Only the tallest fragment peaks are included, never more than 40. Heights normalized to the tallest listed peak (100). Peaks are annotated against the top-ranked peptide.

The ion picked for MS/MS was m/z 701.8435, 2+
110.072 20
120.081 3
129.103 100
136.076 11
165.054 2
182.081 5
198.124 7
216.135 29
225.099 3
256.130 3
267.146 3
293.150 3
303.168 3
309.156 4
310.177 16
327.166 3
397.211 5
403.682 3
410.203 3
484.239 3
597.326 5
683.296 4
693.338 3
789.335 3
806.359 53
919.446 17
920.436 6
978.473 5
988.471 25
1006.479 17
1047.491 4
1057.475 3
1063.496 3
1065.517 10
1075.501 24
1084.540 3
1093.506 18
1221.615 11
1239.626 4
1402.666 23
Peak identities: 806.359 = b6; 216.135 = int(SK); 988.471 = b8-18; 1075.501 = b9-18; 110.072 = Imm-H; 1093.506 = b9; 1006.479 = b8; 919.446 = b7; 310.177 = y2; 1221.615 = b10; 136.076 = Imm-Y; 1065.517 = a9; 198.124 = int(SK-18); 397.211 = y3; 597.326 = y5; 182.081 = y1; 120.081 = Imm-F; 293.150 = y2-17; 484.239 = y4; 225.099 = b2; 303.168 = int(SSK); 693.338 = precursor-17^2+; 789.335 = b6-17; 403.682 = b6^2+
Best candidate: HSRFYDLSSKY
Estimated probability: 99%
Theoretical neutral mass: 1401.6677 Da
Precursor error: +3.4 ppm
Share of listed intensity explained: 63%
Backbone bonds with an ion: 6 of 10
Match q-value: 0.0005

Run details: Organism(s): Homo sapiens. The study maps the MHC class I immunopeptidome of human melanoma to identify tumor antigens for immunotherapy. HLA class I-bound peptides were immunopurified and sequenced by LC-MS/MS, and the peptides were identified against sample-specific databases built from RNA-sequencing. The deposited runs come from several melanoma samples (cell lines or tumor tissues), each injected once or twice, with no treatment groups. Experimental condition: extract: MHC class I immunoprecipitated peptides. No digest: the peptides were measured without adding a protease. The mass spectrometer was orbitrap.